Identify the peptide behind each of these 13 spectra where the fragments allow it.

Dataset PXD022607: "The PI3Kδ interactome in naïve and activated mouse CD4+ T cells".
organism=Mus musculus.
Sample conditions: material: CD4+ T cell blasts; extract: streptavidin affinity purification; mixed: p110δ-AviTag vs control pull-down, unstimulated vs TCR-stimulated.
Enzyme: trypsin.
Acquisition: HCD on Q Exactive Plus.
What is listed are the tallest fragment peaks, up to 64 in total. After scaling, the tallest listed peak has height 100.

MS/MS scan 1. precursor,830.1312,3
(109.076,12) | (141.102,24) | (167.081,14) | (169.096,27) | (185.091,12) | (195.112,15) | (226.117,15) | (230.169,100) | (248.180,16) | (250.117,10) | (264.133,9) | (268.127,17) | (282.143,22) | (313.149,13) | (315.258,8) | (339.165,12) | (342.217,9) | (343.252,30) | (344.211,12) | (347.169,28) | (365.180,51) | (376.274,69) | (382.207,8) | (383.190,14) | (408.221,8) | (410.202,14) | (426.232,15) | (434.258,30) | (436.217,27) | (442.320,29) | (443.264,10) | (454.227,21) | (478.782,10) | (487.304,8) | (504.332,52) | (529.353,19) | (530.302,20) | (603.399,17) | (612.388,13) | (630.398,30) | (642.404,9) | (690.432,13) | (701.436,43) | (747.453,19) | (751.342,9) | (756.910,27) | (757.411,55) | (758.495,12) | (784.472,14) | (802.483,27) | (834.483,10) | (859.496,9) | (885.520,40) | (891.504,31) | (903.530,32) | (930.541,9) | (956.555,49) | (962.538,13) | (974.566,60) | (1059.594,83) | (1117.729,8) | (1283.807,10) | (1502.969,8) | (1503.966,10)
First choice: (+229.16)-LVSTATTAPPSTAPAGSGSVQK(+229.16) picked at isotope +2 (0.99)
Modifications: a TMT 6/10/11-plex tag on the N-terminus and a TMT 6/10/11-plex tag on K22
Molecular formula: C102[13C]8H186N26[15N]2O36
Backbone bonds with an ion: 17 of 21
Source protein: Transcription initiation factor TFIID subunit 6 (Taf6, Q62311)
Observed mass: 2487.372 Da (M+2 peak)
Peak identities: {"230.169": "cleaved tag", "1059.594": "y9", "376.274": "y1", "974.566": "b8", "757.411": "y14++ isotope", "504.332": "y2", "956.555": "b8-H2O", "701.436": "b5", "885.520": "b7-H2O", "903.530": "b7", "891.504": "y7", "343.252": "b1", "630.398": "b4", "442.320": "b2", "756.910": "y14++", "802.483": "b6", "169.096": "int AP", "141.102": "int AP-CO", "282.143": "int PPS", "454.227": "int PPSTA", "530.302": "y9++", "529.353": "b3", "747.453": "y5", "603.399": "y3", "226.117": "int PAG", "195.112": "int PP", "784.472": "b6-H2O", "167.081": "int PS-H2O", "383.190": "int PPST", "313.149": "int PAGS", "690.432": "y4", "962.538": "y8", "612.388": "b4-H2O", "185.091": "int PS", "834.483": "y6", "264.133": "int PPS-H2O", "487.304": "y2-NH3", "315.258": "a1"}

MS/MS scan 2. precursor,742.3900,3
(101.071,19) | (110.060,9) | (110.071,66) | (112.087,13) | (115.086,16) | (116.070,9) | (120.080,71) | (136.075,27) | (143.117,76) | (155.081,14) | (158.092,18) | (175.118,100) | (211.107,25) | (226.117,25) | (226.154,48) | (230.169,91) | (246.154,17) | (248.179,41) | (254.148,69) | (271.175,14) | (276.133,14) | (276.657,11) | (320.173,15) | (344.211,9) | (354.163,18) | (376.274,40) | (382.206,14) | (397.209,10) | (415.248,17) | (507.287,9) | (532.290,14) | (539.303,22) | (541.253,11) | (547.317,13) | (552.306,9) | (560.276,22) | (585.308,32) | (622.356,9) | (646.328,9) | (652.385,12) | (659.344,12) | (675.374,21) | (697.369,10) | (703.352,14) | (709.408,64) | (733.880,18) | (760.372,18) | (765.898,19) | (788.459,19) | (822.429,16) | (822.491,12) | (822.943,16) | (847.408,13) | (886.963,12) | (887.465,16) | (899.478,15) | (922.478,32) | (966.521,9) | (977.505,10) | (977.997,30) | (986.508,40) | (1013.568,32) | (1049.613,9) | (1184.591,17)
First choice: (+229.16)-SSGAGGGGSGGSGAGGLIGLM(+31.99)K(+229.16) (0.40)
Observed mass: 2224.148 Da
Peak identities: {"230.169": "cleaved tag", "709.408": "y4", "376.274": "y1", "539.303": "y2", "760.372": "b8", "532.290": "b4", "703.352": "b7", "847.408": "b9", "822.491": "y5", "652.385": "y3", "1049.613": "y8", "646.328": "b6"}

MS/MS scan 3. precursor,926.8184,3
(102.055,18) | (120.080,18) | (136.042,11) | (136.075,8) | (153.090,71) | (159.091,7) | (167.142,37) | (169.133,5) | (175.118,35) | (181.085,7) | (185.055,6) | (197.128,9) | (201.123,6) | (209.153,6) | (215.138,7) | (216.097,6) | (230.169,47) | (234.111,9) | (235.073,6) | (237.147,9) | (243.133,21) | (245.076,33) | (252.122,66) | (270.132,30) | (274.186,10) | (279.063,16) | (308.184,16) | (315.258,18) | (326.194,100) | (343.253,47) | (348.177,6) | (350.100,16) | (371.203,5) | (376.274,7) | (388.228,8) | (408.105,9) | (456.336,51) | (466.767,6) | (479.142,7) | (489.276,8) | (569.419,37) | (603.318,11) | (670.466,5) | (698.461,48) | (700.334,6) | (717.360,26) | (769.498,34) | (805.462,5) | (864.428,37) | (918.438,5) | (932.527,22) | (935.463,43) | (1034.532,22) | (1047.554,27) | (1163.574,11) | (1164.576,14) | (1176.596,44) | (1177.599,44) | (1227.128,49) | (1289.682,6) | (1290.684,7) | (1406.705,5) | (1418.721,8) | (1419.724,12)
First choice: (+229.16)-GERLLLEAM(+15.99)DELEVAFNNTNVR (0.90)
Modifications: a TMT 6/10/11-plex tag on the N-terminus and oxidation on M9
Molecular formula: C116[13C]4H197N32[15N]O40S
Precursor mass error: +4.1 ppm
Backbone bonds with an ion: 10 of 21
Source protein: Acetyl-CoA carboxylase 1 (Acaca, Q5SWU9)
Observed mass: 2777.433 Da
Peptide ends: one end was not made by the enzyme
Peak identities: {"230.169": "cleaved tag", "935.463": "y8", "864.428": "y7", "175.118": "y1", "717.360": "y6", "1034.532": "y9", "102.055": "E immonium", "120.080": "F immonium", "1164.576": "y10 isotope", "603.318": "y5", "1163.574": "y10", "274.186": "y2", "489.276": "y4", "388.228": "y3", "700.334": "y6-NH3", "371.203": "y3-NH3", "918.438": "y8-NH3"}

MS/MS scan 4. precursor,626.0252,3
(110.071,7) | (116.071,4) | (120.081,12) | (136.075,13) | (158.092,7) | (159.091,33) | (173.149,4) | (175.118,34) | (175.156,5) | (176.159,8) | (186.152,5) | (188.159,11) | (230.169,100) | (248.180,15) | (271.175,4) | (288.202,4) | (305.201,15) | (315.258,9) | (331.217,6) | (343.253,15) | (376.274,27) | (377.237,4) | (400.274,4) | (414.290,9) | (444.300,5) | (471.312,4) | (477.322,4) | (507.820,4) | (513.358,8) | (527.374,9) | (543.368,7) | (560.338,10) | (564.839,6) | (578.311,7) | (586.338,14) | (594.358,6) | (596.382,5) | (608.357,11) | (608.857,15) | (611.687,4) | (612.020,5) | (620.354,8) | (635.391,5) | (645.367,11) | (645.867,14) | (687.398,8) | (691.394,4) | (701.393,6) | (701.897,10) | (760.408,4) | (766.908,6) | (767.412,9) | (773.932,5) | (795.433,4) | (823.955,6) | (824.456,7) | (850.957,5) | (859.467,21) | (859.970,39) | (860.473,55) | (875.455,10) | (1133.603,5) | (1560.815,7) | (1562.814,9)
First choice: (+229.16)-LAGDK(+229.16)ANSWWLR picked at isotope +1 (0.99)
Modifications: a TMT 6/10/11-plex tag on the N-terminus and a TMT 6/10/11-plex tag on K5
Molecular formula: C81[13C]8H137N21[15N]2O21
Backbone bonds with an ion: 10 of 11
Source protein: Bifunctional purine biosynthesis protein ATIC (Atic, Q9CWJ9)
Observed mass: 1875.054 Da (M+1 peak)
Peak identities: {"230.169": "cleaved tag", "175.118": "y1", "159.091": "W immonium", "343.253": "b1", "608.857": "b8++ isotope", "586.338": "b4", "645.867": "y8++ isotope", "608.357": "b8++", "645.367": "y8++", "701.897": "b9++ isotope", "315.258": "a1", "767.412": "y11++ isotope", "414.290": "b2", "158.092": "y1-NH3", "766.908": "y11++", "701.393": "b9++", "564.839": "b7++", "271.175": "y2-NH3", "288.202": "y2", "507.820": "b6++", "471.312": "b3"}

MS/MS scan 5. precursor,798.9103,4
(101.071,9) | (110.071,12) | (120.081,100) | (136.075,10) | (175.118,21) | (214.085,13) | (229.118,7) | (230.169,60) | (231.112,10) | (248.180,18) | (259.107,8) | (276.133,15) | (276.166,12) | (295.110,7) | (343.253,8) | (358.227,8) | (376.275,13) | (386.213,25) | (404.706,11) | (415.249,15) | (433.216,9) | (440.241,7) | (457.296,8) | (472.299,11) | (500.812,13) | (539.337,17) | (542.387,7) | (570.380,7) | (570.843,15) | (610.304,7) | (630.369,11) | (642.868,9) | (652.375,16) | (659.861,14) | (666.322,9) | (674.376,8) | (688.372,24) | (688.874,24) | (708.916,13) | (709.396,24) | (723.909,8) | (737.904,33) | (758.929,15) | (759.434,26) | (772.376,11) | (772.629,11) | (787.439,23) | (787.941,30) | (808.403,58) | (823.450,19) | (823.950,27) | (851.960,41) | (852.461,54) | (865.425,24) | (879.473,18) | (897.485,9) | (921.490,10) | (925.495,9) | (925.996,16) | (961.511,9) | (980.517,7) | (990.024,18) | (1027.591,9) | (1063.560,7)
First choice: (+229.16)-QLK(+229.16)D(+57.02)NTC(+57.02)VVEFQFM(+15.99)LPTSHPNR (0.50); or (+229.16)-QLK(+229.16)DNTC(+57.02)VVE(+57.02)FQFM(+15.99)LPTSHPNR (0.20)
The doubt is over which residue is modified.
Observed mass: 3191.612 Da
Peak identities (best match): {"120.081": "F immonium", "230.169": "cleaved tag", "808.403": "y7", "852.461": "b10++ isotope", "851.960": "b10++", "737.904": "b8++", "787.941": "b9++ isotope", "386.213": "y3", "688.874": "b7++ isotope", "688.372": "b7++", "787.439": "b9++", "175.118": "y1", "925.996": "b11++ isotope", "500.812": "b4++", "110.071": "H immonium", "404.706": "y7++", "921.490": "y8", "101.071": "Q immonium", "925.495": "b11++", "358.227": "b1", "610.304": "y5", "980.517": "b12-H2O++"}

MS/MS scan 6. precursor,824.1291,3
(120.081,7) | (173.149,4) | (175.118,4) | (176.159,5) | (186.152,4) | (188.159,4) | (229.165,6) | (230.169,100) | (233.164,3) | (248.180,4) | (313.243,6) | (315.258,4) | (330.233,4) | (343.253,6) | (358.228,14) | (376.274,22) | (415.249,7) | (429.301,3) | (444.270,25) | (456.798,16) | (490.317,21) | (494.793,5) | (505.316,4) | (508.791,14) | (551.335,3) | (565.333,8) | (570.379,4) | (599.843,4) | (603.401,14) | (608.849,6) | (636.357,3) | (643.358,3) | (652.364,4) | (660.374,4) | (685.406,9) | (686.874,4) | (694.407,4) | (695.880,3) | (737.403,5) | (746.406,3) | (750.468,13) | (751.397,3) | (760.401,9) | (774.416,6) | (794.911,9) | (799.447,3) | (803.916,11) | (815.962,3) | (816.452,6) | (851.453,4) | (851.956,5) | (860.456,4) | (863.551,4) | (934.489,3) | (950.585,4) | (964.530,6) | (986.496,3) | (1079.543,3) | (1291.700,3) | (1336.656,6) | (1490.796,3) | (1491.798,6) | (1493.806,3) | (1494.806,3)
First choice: (+229.16)-K(+229.16)GQDELSSSESLFINK(+229.16) picked at isotope +1 (0.99)
Modifications: a TMT 6/10/11-plex tag on the N-terminus, a TMT 6/10/11-plex tag on K1 and a TMT 6/10/11-plex tag on K16
Molecular formula: C100[13C]12H184N23[15N]3O35
Backbone bonds with an ion: 12 of 15
Observed mass: 2469.365 Da (M+1 peak)
Peak identities: {"230.169": "cleaved tag", "444.270": "b4++", "376.274": "y1", "490.317": "y2", "603.401": "y3", "508.791": "b5++", "750.468": "y4", "803.916": "b11++", "760.401": "b10++", "794.911": "b11-H2O++", "565.333": "b6++", "120.081": "F immonium", "608.849": "b7++", "851.956": "b12-H2O++ isotope", "652.364": "b8++", "860.456": "b12++", "686.874": "b9-H2O++", "599.843": "b7-H2O++", "950.585": "y6", "851.453": "b12-H2O++", "863.551": "y5", "695.880": "b9++", "643.358": "b8-H2O++", "751.397": "b10-H2O++"}

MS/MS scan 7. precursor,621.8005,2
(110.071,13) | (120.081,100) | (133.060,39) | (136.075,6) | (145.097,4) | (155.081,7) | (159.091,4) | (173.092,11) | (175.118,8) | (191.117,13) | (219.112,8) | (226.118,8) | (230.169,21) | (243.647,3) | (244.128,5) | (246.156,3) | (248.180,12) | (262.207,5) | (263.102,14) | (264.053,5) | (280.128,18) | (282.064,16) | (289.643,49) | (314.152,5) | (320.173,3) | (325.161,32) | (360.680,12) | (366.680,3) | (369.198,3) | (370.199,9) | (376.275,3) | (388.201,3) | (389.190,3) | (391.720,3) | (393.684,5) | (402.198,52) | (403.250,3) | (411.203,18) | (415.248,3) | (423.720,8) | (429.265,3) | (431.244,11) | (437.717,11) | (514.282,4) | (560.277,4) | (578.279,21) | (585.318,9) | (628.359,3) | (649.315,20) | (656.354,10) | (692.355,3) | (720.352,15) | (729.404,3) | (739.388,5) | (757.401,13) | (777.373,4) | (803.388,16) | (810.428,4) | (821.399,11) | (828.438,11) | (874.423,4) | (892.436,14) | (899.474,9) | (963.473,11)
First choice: (+229.16)-SNM(+15.99)AATAAFN (0.99)
Modifications: a TMT 6/10/11-plex tag on the N-terminus and oxidation on M3
Molecular formula: C49[13C]4H84N13[15N]O18S
Precursor mass error: -3.9 ppm
Backbone bonds with an ion: 8 of 9
Observed mass: 1241.586 Da
Peptide ends: one end was not made by the enzyme
Peak identities: {"120.081": "F immonium", "133.060": "y1", "230.169": "cleaved tag", "578.279": "b3", "649.315": "b4", "280.128": "y2", "803.388": "b6-H2O", "720.352": "b5", "263.102": "y2-NH3", "892.436": "b7", "757.401": "b6-CH4SO", "821.399": "b6", "963.473": "b8", "431.244": "b2", "828.438": "b7-CH4SO", "656.354": "b5-CH4SO", "899.474": "b8-CH4SO", "585.318": "b4-CH4SO", "226.118": "int AAT-H2O", "244.128": "int AAT", "514.282": "b3-CH4SO", "874.423": "b7-H2O", "403.250": "a2", "692.355": "a5"}

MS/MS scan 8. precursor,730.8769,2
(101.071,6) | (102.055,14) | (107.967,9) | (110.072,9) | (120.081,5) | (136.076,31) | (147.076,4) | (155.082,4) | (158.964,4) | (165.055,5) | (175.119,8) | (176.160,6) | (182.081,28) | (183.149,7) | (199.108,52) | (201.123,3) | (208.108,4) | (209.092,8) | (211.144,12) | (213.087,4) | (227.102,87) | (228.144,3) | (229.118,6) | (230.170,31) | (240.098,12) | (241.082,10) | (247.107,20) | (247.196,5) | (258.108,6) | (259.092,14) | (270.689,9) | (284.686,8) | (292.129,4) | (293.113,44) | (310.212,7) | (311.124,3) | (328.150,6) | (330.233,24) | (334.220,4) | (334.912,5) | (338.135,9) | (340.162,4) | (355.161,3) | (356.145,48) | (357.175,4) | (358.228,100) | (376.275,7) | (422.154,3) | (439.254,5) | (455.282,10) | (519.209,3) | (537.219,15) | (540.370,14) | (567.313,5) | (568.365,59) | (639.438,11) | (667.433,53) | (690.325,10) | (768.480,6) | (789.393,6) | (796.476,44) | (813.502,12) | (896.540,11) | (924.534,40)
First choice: (+229.16)-QPLVEQPEEY (0.99)
Modifications: a TMT 6/10/11-plex tag on the N-terminus
Molecular formula: C63[13C]4H102N13[15N]O22
Precursor mass error: -0.4 ppm
Backbone bonds with an ion: 8 of 9
Observed mass: 1459.739 Da
Peptide ends: one end was not made by the enzyme
Peak identities: {"358.228": "b1", "227.102": "int PE", "568.365": "b3", "667.433": "b4", "199.108": "int PE-CO", "356.145": "int PEE", "293.113": "y2-H2O", "796.476": "b5", "924.534": "b6", "230.170": "cleaved tag", "136.076": "Y immonium", "182.081": "y1", "330.233": "a1", "537.219": "y4", "102.055": "E immonium", "540.370": "a3", "259.092": "int EE", "211.144": "int PL", "240.098": "int EQ-H2O", "639.438": "a4", "896.540": "a6", "241.082": "int EE-H2O", "455.282": "b2", "338.135": "int PEE-H2O", "209.092": "int PE-H2O", "310.212": "int PLV", "183.149": "int PL-CO", "258.108": "int EQ", "768.480": "a5", "101.071": "Q immonium", "229.118": "int VE", "567.313": "int PLVEQ", "439.254": "int PLVE", "357.175": "int VEQ", "519.209": "y4-H2O", "201.123": "int VE-CO", "355.161": "int EQP", "422.154": "y3-H2O", "311.124": "y2"}

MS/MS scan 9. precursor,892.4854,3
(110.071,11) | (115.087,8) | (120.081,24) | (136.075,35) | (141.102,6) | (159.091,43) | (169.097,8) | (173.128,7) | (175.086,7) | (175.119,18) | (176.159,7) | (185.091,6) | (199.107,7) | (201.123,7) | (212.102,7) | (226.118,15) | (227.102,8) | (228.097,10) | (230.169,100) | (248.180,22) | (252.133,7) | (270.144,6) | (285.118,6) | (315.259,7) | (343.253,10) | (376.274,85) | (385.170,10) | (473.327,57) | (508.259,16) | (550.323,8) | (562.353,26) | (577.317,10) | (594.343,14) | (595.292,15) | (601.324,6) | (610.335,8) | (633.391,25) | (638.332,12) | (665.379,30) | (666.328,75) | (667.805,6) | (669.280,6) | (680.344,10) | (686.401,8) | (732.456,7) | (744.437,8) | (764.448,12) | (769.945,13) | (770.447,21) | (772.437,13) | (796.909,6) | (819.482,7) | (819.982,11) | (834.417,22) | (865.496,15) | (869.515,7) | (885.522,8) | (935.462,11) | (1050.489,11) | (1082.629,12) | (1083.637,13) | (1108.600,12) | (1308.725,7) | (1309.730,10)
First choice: (+229.16)-LDRDLSTSTFPEPQLLQSIQR picked at isotope +2 (0.60); or (+229.16)-FLESLEDK(+229.16)LENEGERRPR (0.10)
The fragments do not clearly separate these candidates.
Observed mass: 2674.434 Da (M+2 peak)
Peak identities (best match): {"230.169": "cleaved tag", "120.081": "F immonium", "175.119": "y1", "1083.637": "y9 isotope", "1082.629": "y9", "1309.730": "y11 isotope", "343.253": "b1", "744.437": "y6", "315.259": "a1", "1308.725": "y11"}

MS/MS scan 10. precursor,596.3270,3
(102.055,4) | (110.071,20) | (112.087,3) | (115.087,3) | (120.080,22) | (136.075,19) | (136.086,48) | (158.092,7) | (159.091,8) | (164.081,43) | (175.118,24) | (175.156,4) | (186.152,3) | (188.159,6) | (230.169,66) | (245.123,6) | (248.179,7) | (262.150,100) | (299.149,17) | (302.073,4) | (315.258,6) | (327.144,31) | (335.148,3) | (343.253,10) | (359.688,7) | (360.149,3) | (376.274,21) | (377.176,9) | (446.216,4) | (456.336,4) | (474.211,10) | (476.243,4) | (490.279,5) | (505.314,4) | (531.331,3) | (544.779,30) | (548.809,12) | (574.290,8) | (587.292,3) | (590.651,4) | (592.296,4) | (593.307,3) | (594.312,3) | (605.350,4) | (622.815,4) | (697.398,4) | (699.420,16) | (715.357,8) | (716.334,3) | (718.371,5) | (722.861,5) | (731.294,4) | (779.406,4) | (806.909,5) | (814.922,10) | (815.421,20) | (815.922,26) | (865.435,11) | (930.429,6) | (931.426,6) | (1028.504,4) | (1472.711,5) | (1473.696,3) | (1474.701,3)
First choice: no peptide assigned
Observed mass: 1785.959 Da

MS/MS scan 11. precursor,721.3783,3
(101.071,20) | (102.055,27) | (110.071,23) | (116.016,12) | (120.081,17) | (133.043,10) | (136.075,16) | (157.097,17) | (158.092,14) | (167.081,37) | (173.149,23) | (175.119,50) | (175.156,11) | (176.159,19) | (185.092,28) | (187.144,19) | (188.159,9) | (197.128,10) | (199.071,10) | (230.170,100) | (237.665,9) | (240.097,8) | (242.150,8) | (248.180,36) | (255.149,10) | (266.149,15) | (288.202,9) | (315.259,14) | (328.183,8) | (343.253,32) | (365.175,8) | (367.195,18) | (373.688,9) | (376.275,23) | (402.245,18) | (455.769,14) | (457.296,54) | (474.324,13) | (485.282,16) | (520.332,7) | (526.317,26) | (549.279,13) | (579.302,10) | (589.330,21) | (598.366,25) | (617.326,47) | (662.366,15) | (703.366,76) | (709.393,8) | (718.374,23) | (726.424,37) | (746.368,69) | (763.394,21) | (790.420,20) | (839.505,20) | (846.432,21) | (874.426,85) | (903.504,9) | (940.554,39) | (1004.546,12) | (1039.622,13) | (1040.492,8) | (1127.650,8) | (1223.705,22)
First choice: (+229.16)-LNC(+57.02)EQPSVTLQLM(+15.99)NIR picked at isotope +1 (0.99)
Modifications: a TMT 6/10/11-plex tag on the N-terminus, carbamidomethylation on C3 and oxidation on M13
Molecular formula: C88[13C]4H158N25[15N]O29S2
Backbone bonds with an ion: 13 of 15
Source protein: Insulin receptor substrate 2 (Irs2, P81122)
Observed mass: 2161.113 Da (M+1 peak)
Peak identities: {"230.170": "cleaved tag", "874.426": "b5", "746.368": "b4", "457.296": "b2", "175.119": "y1", "617.326": "b3", "940.554": "y8-CH4SO", "726.424": "y6-CH4SO", "343.253": "b1", "102.055": "E immonium", "598.366": "y5-CH4SO", "718.374": "a4", "1223.705": "y11-CH4SO", "846.432": "a5", "589.330": "a3", "839.505": "y7-CH4SO", "790.420": "y6", "101.071": "Q immonium", "402.245": "y3", "485.282": "y4-CH4SO", "662.366": "y5", "158.092": "y1-NH3", "315.259": "a1", "549.279": "y4", "1039.622": "y9-CH4SO", "1004.546": "y8", "133.043": "C(cam) immonium", "288.202": "y2", "903.504": "y7", "1040.492": "b7-H2O"}

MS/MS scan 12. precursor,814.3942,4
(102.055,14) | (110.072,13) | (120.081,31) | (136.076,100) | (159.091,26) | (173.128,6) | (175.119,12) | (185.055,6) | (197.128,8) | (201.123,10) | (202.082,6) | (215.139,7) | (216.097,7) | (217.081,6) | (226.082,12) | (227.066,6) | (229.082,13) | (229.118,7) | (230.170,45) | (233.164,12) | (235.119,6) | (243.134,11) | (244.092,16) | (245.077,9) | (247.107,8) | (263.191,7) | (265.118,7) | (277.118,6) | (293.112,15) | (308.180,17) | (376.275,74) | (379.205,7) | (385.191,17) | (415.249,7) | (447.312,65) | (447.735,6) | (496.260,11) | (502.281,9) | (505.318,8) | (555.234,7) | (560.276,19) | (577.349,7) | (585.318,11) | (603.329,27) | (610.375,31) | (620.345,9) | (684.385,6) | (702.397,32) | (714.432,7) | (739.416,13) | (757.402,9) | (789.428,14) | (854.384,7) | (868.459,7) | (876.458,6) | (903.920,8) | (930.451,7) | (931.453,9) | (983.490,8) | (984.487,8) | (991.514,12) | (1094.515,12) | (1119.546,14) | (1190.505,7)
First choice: (+229.16)-NASTVSSNEYEFIELNNQDEEYAK(+229.16) picked at isotope +2 (0.90)
Modifications: a TMT 6/10/11-plex tag on the N-terminus and a TMT 6/10/11-plex tag on K24
Molecular formula: C135[13C]8H216N32[15N]2O52
Backbone bonds with an ion: 13 of 23
Source protein: Zinc finger CCCH-type antiviral protein 1 (Zc3hav1, Q3UPF5)
Observed mass: 3253.548 Da (M+2 peak)
Peak identities: {"136.076": "Y immonium", "376.275": "y1", "447.312": "y2", "230.170": "cleaved tag", "702.397": "b5", "610.375": "y3", "120.081": "F immonium", "603.329": "b4", "244.092": "int NE", "293.112": "int EY", "789.428": "b6", "1119.546": "b9", "102.055": "E immonium", "739.416": "y4", "226.082": "int NE-H2O", "1094.515": "y7-NH3", "243.134": "int IE", "585.318": "b4-H2O", "201.123": "int TV", "245.077": "int DE", "502.281": "b3", "984.487": "y6 isotope", "983.490": "y6", "216.097": "int NE-CO", "868.459": "y5", "265.118": "int EY-CO", "215.139": "int IE-CO", "415.249": "b2", "217.081": "int DE-CO", "227.066": "int DE-H2O", "876.458": "b7", "202.082": "int SN", "684.385": "b5-H2O", "277.118": "int EF", "173.128": "int TV-CO"}

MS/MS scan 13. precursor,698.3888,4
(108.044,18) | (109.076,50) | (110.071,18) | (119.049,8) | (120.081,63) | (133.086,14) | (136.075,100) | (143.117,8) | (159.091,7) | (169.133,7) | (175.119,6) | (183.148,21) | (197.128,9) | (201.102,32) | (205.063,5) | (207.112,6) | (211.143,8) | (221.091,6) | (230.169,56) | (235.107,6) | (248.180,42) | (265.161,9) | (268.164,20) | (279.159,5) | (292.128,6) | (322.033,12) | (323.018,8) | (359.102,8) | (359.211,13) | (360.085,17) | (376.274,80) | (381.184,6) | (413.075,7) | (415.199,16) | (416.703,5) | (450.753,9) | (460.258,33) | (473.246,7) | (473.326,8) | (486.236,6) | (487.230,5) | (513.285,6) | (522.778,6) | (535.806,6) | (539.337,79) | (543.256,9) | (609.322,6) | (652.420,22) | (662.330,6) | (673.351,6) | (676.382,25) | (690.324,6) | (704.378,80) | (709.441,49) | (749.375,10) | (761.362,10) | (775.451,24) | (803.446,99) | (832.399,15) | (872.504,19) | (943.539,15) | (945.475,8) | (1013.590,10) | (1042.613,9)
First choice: (+229.16)-ETPFVPIGM(+15.99)AGFAAIVAYGLYK(+229.16) picked at isotope +1 (0.99)
Modifications: a TMT 6/10/11-plex tag on the N-terminus, oxidation on M9 and a TMT 6/10/11-plex tag on K22
Molecular formula: C128[13C]8H207N25[15N]2O33S
Backbone bonds with an ion: 12 of 21
Source protein: HIG1 domain family member 1A, mitochondrial (Higd1a, Q9JLR9)
Observed mass: 2789.526 Da (M+1 peak)
Peak identities: {"136.075": "Y immonium", "803.446": "b5", "376.274": "y1", "704.378": "b4", "539.337": "y2", "120.081": "F immonium", "230.169": "cleaved tag", "709.441": "y4", "460.258": "b2", "676.382": "a4", "775.451": "a5", "652.420": "y3", "183.148": "int PI-CO", "268.164": "int PIG", "872.504": "y5", "415.199": "int PIGM(+15.99)", "943.539": "y6", "359.211": "b1", "1013.590": "b7", "1042.613": "y7", "543.256": "int PIGM(+15.99)AG", "197.128": "int VP", "211.143": "int PI", "169.133": "int VP-CO", "221.091": "int YG", "235.107": "int AY", "207.112": "int AY-CO", "292.128": "int AYG", "486.236": "int PIGM(+15.99)A", "205.063": "int GM(+15.99)"}